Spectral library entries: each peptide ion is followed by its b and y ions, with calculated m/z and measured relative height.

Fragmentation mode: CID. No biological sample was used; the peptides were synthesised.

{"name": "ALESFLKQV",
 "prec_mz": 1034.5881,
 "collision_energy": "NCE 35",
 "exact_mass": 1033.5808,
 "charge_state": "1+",
 "mass_to_charge": [374.240,401.203,487.324,548.271,634.392,661.356,721.424,789.451,850.467,917.509],
 "int": [0.100,0.150,0.070,0.150,0.030,0.330,0.110,0.140,0.040,1.000],
 "ion": ["y3","b4","y4","b5","y5","b6","y6","b7","y7","b8"]}

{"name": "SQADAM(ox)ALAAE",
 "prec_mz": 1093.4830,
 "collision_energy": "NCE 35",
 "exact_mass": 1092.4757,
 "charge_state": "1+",
 "mass_to_charge": [403.219,473.199,474.256,620.234,621.291,691.272,692.328,804.356,807.355,875.393,946.430],
 "int": [0.010,0.020,0.050,0.070,0.040,0.100,0.070,0.440,0.020,0.780,1.000],
 "ion": ["y4","b5","y5","b6","y6","b7","y7","b8","y8","b9","b10"]}

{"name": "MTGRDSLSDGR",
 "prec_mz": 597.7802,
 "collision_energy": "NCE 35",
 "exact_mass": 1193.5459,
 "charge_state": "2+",
 "mass_to_charge": [232.140,233.095,347.167,434.199,446.218,482.214,532.260,547.283,561.245,634.315,749.342,761.361,848.393,963.420,1020.441],
 "int": [0.520,0.040,0.010,0.020,0.030,0.020,0.010,0.020,0.140,0.150,0.050,0.030,0.020,1.000,0.030],
 "ion": ["y2","b2","y3","y4","b4","b9++","y10++","y5","b5","y6","y7","b7","b8","b9","b10"]}

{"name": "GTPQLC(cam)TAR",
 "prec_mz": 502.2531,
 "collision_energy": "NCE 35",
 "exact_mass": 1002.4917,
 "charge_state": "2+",
 "mass_to_charge": [347.204,423.219,620.318,845.430],
 "int": [0.010,1.000,0.020,0.050],
 "ion": ["y3","y7++","y5","y7"]}